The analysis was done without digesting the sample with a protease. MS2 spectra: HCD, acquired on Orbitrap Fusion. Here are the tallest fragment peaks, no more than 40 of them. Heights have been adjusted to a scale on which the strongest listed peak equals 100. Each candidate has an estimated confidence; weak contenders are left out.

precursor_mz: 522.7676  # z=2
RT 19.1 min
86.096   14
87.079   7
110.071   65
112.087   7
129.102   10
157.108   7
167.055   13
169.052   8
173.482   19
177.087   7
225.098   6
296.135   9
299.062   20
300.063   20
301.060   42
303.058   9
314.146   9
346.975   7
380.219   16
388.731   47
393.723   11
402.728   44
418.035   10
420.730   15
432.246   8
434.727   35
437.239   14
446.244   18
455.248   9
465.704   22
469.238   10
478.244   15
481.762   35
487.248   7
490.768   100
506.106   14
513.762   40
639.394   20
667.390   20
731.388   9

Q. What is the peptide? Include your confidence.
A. RM[Oxidation]KLGEHSA
Estimated confidence: 99%
Alternatives: none

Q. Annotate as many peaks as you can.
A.
imm. L/I: 86.096
imm. H: 110.071
imm. R-NH3: 112.087
y2: 177.087
y3-H2O: 296.135
y3: 314.146
b7(2+): 434.727
internal-M[Oxidation]KLG: 446.244
b8-H2O(2+): 469.238
b8(2+): 478.244
p-CH4SO(2+): 490.768
p-H2O(2+): 513.762
b6-CH4SO: 667.390
b6: 731.388

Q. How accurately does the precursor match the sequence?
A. With a calculated m/z of 522.7664, the error comes to +2.3 ppm.

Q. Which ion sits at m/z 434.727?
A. The ion observed at m/z 434.727 is b7(2+). It represents the first 7 residues (RMKLGEH), charge 2+.